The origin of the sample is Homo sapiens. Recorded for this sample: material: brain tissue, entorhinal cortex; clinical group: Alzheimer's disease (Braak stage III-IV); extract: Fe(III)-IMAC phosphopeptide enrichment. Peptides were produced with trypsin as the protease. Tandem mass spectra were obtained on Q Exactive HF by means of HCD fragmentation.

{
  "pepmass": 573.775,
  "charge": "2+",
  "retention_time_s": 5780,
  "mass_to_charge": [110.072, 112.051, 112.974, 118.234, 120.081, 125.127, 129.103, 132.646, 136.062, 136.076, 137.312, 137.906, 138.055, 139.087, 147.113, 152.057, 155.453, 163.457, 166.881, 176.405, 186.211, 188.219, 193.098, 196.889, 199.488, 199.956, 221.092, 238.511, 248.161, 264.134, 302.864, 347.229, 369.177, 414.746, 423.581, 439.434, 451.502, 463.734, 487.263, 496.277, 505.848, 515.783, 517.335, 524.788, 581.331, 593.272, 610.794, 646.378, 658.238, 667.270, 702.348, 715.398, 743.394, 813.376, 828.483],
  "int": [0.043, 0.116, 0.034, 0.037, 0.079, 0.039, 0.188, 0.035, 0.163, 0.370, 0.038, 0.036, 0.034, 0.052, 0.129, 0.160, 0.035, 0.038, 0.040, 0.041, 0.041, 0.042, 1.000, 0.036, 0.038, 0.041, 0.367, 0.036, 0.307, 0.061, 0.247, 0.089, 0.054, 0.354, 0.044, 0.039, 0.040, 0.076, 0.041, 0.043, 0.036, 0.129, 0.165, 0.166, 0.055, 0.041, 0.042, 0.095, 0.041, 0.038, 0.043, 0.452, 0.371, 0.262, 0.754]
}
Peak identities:
mz,ion
147.113,y(1)+
248.161,y(2)+
347.229,y(3)+
517.335,y(5)+
646.378,y(6)+
813.376,y(7)+
463.734,y(8)++
221.092,b(2)+
129.103,y(1)-H2O+
715.398,y(7)-H3PO4+
828.483,y(8)-H3PO4+
414.746,y(8)-H3PO4++
496.277,y(9)-H3PO4++
702.348,b(7)-H3PO4+
193.098,a(2)+
524.788,p-H3PO4++
136.076,Y immonium
Proposed peptides: {"GYLS[+79.9663]EGLVTK": 0.99}
Modifications: phosphorylation on S4; Chemical formula: C48H80N11O19P; Calculated mass: 1145.5370 Da; Intensity explained: 66%; Cleavages seen: 7 of 9; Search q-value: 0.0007; Source protein: Mitogen-activated protein kinase 4 (MAPK4, P31152); Location: 183-192; Protein's organism: Homo sapiens; Neutral mass: 1145.535 Da; Order not shown by the fragments: G1-Y2, G6-L7